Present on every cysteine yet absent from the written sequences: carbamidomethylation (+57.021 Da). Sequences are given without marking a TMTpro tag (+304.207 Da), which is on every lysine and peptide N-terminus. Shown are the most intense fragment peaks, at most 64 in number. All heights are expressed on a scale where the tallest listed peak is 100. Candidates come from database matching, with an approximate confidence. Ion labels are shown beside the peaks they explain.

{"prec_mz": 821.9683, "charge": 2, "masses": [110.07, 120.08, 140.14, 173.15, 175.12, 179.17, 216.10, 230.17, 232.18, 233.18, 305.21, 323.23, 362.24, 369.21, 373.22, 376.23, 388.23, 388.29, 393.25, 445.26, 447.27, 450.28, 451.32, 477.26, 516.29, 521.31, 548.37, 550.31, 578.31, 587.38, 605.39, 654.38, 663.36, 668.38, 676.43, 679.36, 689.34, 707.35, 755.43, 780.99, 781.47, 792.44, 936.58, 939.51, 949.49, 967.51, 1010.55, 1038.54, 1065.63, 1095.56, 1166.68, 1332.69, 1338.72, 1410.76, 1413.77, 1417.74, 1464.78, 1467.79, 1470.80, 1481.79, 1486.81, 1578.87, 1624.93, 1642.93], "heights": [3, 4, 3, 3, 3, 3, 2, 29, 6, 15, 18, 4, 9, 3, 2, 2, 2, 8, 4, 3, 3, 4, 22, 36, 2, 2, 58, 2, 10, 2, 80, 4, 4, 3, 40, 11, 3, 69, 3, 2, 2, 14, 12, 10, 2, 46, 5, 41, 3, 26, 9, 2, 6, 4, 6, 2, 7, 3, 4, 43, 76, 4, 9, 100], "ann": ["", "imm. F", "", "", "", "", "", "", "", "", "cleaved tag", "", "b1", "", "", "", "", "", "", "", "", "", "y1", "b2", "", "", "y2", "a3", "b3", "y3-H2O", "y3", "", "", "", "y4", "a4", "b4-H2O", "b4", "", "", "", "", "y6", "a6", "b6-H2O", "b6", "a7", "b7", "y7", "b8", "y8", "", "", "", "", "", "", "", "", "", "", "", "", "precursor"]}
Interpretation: GDTEIFAGPK - near certain
Modified residues: only the fixed ones
Molecular formula: C62[13C]14H121N13[15N]4O22
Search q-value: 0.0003
Measured neutral mass: 1641.922 Da
Stretches of unproven order: I5-F6

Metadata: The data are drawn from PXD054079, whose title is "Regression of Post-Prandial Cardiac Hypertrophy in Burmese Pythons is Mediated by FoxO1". The material is from Python bivittatus. Experimental condition: material: heart ventricle tissue; mixed: pooled feeding timepoints (TMT multiplex). Digestion: trypsin. Data acquired on Q Exactive HF-X. Charge deconvolution was applied to those fragments whose charge was readable.